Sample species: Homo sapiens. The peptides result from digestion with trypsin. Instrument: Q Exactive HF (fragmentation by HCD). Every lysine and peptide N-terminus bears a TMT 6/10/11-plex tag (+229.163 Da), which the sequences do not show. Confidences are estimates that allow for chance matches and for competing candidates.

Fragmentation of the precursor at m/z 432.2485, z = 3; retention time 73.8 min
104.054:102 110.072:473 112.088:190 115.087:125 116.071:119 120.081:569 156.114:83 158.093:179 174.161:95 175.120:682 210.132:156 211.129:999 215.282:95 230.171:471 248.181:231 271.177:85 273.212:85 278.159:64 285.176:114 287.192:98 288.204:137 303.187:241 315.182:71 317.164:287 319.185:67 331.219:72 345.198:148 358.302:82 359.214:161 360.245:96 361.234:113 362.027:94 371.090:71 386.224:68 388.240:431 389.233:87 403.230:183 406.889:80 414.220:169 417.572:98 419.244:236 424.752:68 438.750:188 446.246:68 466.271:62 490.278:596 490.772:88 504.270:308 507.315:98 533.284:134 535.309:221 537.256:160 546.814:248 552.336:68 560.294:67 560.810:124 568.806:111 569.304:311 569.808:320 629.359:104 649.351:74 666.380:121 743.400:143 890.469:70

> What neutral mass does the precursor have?
1293.724 Da, calculated as (m/z − 1.00728) × 3.

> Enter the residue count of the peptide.
It contains 9 residues.

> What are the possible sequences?
GTFNRAMLR, almost certain, 99%

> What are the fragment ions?
175.120 = y1; 288.204 = y2; 419.244 = y3; 490.278 = y4; 287.192 = b1; 388.240 = b2; 535.309 = b3; 649.351 = b4; 403.230 = b5++; 438.750 = b6++; 504.270 = b7++; 560.810 = b8++; 158.093 = y1-NH3; 271.177 = y2-NH3; 629.359 = y5-NH3; 315.182 = y5-NH3++; 743.400 = y6-NH3; 890.469 = y7-NH3; 360.245 = a2; 507.315 = a3; 104.054 = immonium M; 112.088 = immonium R-NH3; 120.081 = immonium F; 230.171 = tag ion

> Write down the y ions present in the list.
y1, y2, y3 and y4.

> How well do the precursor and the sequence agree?
Theory gives m/z 432.2466; the error is then +4.5 ppm.

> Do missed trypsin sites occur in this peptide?
Yes, 1; the enzyme did not cut after R5.

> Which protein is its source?
Cytoplasmic dynein 1 heavy chain 1 (DYNC1H1, Q14204), residues 2749 to 2757.